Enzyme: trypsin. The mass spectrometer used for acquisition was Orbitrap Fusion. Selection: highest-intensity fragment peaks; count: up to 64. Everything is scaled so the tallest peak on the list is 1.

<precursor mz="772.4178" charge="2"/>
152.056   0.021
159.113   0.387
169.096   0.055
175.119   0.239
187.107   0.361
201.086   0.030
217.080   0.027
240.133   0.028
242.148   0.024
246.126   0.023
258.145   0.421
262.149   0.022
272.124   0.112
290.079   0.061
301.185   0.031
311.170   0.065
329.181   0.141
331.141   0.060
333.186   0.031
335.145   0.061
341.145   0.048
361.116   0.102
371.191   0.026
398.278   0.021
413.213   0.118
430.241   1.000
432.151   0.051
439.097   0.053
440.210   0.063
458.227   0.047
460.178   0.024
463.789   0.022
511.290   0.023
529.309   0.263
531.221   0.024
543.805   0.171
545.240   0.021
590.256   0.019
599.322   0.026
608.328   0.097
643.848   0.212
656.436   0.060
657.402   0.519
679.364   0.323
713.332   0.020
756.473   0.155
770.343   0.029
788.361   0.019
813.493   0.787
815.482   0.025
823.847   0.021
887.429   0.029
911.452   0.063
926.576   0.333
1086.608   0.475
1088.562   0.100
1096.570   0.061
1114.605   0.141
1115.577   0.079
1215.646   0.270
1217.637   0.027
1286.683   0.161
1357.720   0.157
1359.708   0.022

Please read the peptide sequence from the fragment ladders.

Precursor m/z = 772.4178, charge = 2+, neutral mass = 1542.821 Da.

From a start of water plus a proton (19.018), the y ions read from the C-terminal end:
y1 175.119: +156.101 = R
y2 262.149: +87.030 = S
y3 333.186: +71.037 = A
y4 430.241: +97.055 = P
y5 529.309: +99.068 = V
y6 657.402: +128.093 = K
y7 756.473: +99.071 = V
y8 813.493: +57.020 = G
y9 926.576: +113.083 = L/I
y10 1086.608: +160.032 = C(+57.02)
y11 1215.646: +129.038 = E
y12 1286.683: +71.037 = A
y13 1357.720: +71.037 = A
From the final y ion to the whole peptide (MH+): 186.11 = a gap consistent with S + V

Reading the b ions from the N-terminus, with a proton (1.007) as the start:
b2 187.107: +186.100 = a gap consistent with S + V
b3 258.145: +71.038 = A
b4 329.181: +71.036 = A
b5 458.227: +129.046 = E
b(n) 788.361: +330.134 = a gap, left open
b(n) 887.429: +99.068 = V

These singly charged ions give only part of the sequence: [186.100 Da]AAEC(+57.02)LGVKVPASR. Leu and Ile weigh the same, so both are written L.

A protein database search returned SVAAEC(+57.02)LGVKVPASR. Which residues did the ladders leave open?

SV accounts for the 186.100 gap (calc. 186.100).
The peptide's calculated mass is 1542.819 Da.

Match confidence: 99%
Annotated peaks: 430.241 (y4) | 813.493 (y8) | 657.402 (y6) | 1086.608 (y10) | 258.145 (b3) | 159.113 (a2) | 187.107 (b2) | 926.576 (y9) | 679.364 (y13(2+)) | 1215.646 (y11) | 529.309 (y5) | 175.119 (y1) | 643.848 (y12(2+)) | 543.805 (y10(2+)) | 1286.683 (y12) | 1357.720 (y13) | 756.473 (y7) | 329.181 (b4) | 413.213 (y4-NH3) | 272.124 (int(AAE)) | 361.116 (int(AEC(+57.02))) | 608.328 (y11(2+)) | 311.170 (b4-H2O) | 440.210 (b5-H2O) | 1096.570 (b11-H2O) | 290.079 (int(EC(+57.02))) | 331.141 (int(C(+57.02)LG)) | 169.096 (b2-H2O) | 432.151 (int(AAEC(+57.02))) | 458.227 (b5) | 301.185 (a4) | 333.186 (y3) | 201.086 (int(AE)) | 770.343 (b8-H2O) | 887.429 (b9) | 240.133 (b3-H2O) | 371.191 (int(VAAE)) | 599.322 (y11-H2O(2+)) | 242.148 (int(VAA)) | 463.789 (y9(2+)) | 262.149 (y2) | 398.278 (int(LGVK)) | 713.332 (b7-H2O) | 788.361 (b8)